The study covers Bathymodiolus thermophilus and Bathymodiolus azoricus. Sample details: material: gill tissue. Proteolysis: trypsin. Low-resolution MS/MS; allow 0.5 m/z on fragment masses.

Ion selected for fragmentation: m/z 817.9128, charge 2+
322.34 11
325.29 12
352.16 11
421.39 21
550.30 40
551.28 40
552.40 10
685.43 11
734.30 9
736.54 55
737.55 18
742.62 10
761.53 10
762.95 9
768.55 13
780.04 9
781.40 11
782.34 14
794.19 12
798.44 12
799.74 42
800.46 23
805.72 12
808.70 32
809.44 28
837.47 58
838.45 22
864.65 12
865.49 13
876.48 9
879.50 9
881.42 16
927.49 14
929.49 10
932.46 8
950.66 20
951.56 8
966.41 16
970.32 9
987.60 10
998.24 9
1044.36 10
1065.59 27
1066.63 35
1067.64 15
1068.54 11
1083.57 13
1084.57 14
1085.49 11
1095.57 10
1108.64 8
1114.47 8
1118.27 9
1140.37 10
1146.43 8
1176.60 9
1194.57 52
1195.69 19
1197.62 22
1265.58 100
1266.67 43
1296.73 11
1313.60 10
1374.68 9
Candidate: VNGVAEDLTWEVFR (prob. 99%)
Modified residues: none
Chemical formula: C74H111N19O23
Precursor mass error: +0.6 ppm
Bonds covered: 10 of 13
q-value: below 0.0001
Precursor neutral mass: 1633.811 Da
Fragment assignments:
322.34,y2
352.16,b4-H2O
421.39,y3
550.30,y4
685.43,b7
736.54,y5
737.55,y5 13C
768.55,y13^2
781.40,b8-NH3
798.44,b8
808.70,prec-H2O^2
837.47,y6
838.45,y6 13C
881.42,b9-H2O
950.66,y7
951.56,y7 13C
1065.59,y8
1176.60,y9-H2O
1194.57,y9
1195.69,y9 13C
1197.62,b11-NH3
1265.58,y10
1266.67,y10 13C
1296.73,b12-NH3
1313.60,b12